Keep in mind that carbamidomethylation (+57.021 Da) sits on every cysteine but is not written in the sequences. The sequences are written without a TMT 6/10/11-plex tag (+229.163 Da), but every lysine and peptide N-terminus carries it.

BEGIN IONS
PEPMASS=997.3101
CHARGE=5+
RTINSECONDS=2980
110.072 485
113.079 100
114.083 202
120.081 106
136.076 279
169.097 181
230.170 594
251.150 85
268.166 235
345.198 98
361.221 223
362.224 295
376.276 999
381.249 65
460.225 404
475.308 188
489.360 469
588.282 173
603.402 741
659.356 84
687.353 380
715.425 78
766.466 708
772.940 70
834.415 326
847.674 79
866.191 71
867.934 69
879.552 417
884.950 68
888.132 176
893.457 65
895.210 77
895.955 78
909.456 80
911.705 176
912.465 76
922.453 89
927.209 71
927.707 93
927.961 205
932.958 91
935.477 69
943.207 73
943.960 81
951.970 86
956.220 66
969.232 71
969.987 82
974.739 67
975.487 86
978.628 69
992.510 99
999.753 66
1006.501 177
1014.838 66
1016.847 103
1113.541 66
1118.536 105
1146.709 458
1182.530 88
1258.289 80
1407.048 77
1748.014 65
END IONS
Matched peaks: 110.072 -> H immonium; 136.076 -> Y immonium; 169.097 -> internal PA; 230.170 -> intact tag; 251.150 -> internal HL; 268.166 -> internal PAV; 345.198 -> b1+; 376.276 -> y1+; 381.249 -> internal PAVL; 460.225 -> b2+; 489.360 -> y2+; 588.282 -> b3+; 603.402 -> y3+; 659.356 -> a4+; 687.353 -> b4+; 766.466 -> y4+; 879.552 -> y5+; 978.628 -> y6+; 1146.709 -> y8+
Match: DDQVYPM[Oxidation]N[Deamidated]PPKYDKIEDMAMMTHLHEPAVLYNLK as its M+2 isotope, 35% or DDQVYPM[Oxidation]NPPKYDKIEDMAMMTHLHEPAVLYNLK as its M+3 isotope, 15% or DDQVYPMNPPKYDKIEDM[Oxidation]AMMTHLHEPAVLYNLK as its M+3 isotope, 10% or DDQVYPMNPPKYDKIEDMAM[Oxidation]MTHLHEPAVLYNLK as its M+3 isotope, 10%

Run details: The biological material was derived from Mus musculus. The sample: strain: C57BL/6 background; material: tibialis anterior muscle; health: mixed: healthy and Duchenne muscular dystrophy models; multiplexed genotypes: wild type, mdx, mdx52 (3 mice each); fraction: IEF fraction 71. Digestion was done with trypsin. Acquired on Q Exactive with HCD.